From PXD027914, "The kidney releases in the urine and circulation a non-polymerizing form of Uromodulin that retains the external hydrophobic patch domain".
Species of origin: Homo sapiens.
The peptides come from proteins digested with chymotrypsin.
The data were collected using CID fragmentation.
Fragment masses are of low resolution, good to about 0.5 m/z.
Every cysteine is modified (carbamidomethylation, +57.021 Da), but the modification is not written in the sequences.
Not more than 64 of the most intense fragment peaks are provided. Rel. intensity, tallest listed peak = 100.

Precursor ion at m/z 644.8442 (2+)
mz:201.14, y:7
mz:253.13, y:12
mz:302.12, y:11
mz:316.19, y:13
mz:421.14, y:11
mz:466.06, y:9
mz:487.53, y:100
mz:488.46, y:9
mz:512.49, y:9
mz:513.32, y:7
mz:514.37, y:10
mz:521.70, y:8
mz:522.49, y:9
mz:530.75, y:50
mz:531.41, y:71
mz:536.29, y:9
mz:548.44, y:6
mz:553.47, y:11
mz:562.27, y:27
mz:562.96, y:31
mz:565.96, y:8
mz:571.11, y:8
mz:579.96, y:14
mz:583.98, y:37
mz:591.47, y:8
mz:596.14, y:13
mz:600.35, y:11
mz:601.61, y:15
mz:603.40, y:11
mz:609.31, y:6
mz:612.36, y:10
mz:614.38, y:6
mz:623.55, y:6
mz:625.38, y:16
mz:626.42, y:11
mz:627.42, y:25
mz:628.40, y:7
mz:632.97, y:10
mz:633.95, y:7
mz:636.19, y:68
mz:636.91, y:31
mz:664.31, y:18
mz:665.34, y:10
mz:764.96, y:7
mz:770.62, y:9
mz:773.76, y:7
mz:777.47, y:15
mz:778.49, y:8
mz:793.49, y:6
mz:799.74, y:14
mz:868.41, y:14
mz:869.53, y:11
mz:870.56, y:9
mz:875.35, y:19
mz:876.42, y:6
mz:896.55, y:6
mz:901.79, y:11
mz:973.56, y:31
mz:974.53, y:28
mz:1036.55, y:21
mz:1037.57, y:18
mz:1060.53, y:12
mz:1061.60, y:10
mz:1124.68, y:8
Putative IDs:
* DISPVLKDPASF [0.99]
Monoisotopic mass: 1287.6711 Da
Explained intensity: 43%
From protein: Adenine phosphoribosyltransferase (APRT, P07741)
Species: Homo sapiens
Order taken from the database: D1-I2, P4-V5, P9-A10
Fragment ions: a2 (201.14), y2 (253.13), b3 (316.19), y4 (421.14), y9++ (487.53), y10-H2O++ (521.70), y10++ (530.75), y5 (536.29), b11++ (562.27), b6 (625.38), precursor-H2O++ (636.19), y6 (664.31), y6 M+1 (665.34), y7 (777.47), y7 M+1 (778.49), b8 (868.41), y9 (973.56), b10 (1036.55), y10 (1060.53)